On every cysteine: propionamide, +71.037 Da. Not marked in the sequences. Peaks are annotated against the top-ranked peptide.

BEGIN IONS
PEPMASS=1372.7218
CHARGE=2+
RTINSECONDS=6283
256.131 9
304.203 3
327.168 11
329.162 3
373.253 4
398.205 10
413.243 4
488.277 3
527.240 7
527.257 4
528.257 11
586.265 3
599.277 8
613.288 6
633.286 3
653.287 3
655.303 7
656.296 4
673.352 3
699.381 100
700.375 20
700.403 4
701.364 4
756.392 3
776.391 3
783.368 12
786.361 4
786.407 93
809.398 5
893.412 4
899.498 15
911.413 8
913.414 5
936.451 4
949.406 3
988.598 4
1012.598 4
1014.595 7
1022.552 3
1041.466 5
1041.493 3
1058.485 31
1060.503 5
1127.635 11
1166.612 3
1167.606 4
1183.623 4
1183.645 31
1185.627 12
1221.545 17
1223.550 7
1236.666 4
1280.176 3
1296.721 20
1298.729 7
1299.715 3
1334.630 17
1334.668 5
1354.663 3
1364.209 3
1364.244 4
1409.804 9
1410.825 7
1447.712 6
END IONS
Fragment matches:
y3 +VVR 373.253
y6 +PDN 699.381
y7 +S 786.407
y8 +L 899.498
y11 +GNL 1183.645
y12 +L 1296.721
y13 +L 1409.804
y23++ 1280.176
b7 656.296
y11-NH3 1166.612
b10-H2O 1041.466
p-NH3++ 1364.209
y11-NH3 13C 1167.606
Top hit: [Carbamyl]-AAAAAEQQQFYLLLGNLLSPDNVVR [0.35] / another sequence or form [0.65]

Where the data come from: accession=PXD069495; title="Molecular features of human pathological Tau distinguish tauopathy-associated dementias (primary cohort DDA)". Source organism: Homo sapiens. Sample conditions: material: cerebral cortex; clinical group: Alzheimer disease; extract: sarkosyl-insoluble fraction. The protease used was trypsin. Acquisition was done on timsTOF Pro.